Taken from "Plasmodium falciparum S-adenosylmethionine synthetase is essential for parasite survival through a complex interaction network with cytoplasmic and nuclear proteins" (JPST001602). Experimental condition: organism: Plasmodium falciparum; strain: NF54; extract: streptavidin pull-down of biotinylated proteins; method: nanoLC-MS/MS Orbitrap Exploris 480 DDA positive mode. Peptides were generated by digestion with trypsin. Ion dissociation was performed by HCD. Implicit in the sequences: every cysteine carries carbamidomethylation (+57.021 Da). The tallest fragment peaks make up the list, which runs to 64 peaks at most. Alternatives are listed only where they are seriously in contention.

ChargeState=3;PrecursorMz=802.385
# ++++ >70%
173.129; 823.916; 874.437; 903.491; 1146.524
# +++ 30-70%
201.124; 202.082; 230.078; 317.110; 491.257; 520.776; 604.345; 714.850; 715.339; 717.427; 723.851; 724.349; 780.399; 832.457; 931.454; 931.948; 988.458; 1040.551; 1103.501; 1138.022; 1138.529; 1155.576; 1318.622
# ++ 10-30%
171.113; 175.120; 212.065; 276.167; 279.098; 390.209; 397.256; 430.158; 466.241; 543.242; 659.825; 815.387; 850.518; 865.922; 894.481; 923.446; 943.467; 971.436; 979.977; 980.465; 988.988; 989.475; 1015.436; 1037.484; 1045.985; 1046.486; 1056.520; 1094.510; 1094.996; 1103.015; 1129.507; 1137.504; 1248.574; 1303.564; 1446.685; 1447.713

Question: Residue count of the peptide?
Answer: A total of 21 residues.

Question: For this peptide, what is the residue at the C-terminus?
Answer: The residue is arginine (R).

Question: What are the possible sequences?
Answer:
- ISNDNNTSLQYDHADLITNTR, 0.99

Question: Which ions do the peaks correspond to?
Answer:
mz,ion
175.120,y(1)
276.167,y(2)
390.209,y(3)
491.257,y(4)
604.345,y(5)
717.427,y(6)
832.457,y(7)
903.491,y(8)
1040.551,y(9)
520.776,y(9)^2+
1155.576,y(10)
1318.622,y(11)
659.825,y(11)^2+
1446.685,y(12)
723.851,y(12)^2+
780.399,y(13)^2+
823.916,y(14)^2+
874.437,y(15)^2+
931.454,y(16)^2+
988.458,y(17)^2+
1045.985,y(18)^2+
1103.015,y(19)^2+
1146.524,y(20)^2+
201.124,b(2)
1138.529,y(10)-NH3
714.850,y(12)-H2O^2+
715.339,y(12)-NH3^2+
815.387,y(14)-NH3^2+
865.922,y(15)-NH3^2+
979.977,y(17)-NH3^2+
1037.484,y(18)-NH3^2+
1094.510,y(19)-NH3^2+
1137.504,y(20)-H2O^2+
1138.022,y(20)-NH3^2+
173.129,a(2)
202.082,internal-SN
230.078,internal-ND
279.098,internal-YD
317.110,internal-SND
724.349,y(12)^2+ M+1
931.948,y(16)^2+ M+1
1046.486,y(18)^2+ M+1

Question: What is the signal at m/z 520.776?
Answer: m/z 520.776 is y(9)^2+: the last 9 residues (HADLITNTR), charge 2+.

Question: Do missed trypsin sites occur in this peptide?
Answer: None present.

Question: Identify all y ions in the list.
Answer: y1, y2, y3, y4, y5, y6, y7, y8, y9, y10, y11, y12, y13, y14, y15, y16, y17, y18, y19 and y20.

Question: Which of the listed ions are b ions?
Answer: b2.